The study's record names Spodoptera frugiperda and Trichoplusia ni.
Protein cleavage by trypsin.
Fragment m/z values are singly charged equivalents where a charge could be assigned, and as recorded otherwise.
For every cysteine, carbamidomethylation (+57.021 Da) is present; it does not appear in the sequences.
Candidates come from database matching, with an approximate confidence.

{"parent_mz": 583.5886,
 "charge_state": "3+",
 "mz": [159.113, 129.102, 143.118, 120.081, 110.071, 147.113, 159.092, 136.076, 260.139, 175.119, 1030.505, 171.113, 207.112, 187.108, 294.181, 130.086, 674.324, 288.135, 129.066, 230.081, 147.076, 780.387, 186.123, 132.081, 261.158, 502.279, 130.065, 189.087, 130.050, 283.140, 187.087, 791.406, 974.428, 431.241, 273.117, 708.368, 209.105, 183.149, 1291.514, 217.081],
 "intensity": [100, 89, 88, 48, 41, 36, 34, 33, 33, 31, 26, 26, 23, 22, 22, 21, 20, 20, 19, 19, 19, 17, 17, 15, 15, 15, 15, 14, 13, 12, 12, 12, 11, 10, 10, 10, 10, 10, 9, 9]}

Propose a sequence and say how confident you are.
GITWSDDGNEGDAHFK [99%]

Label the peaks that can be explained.
110.071 -> imm. H | 120.081 -> imm. F | 129.102 -> y(1)-H2O | 130.086 -> y(1)-NH3 | 143.118 -> a(2) | 147.113 -> y(1) | 159.092 -> imm. W | 171.113 -> b(2) | 294.181 -> y(2) | 431.241 -> y(3) | 502.279 -> y(4) | 674.324 -> y(6) | 974.428 -> y(9) | 1291.514 -> y(12)

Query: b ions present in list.
b2.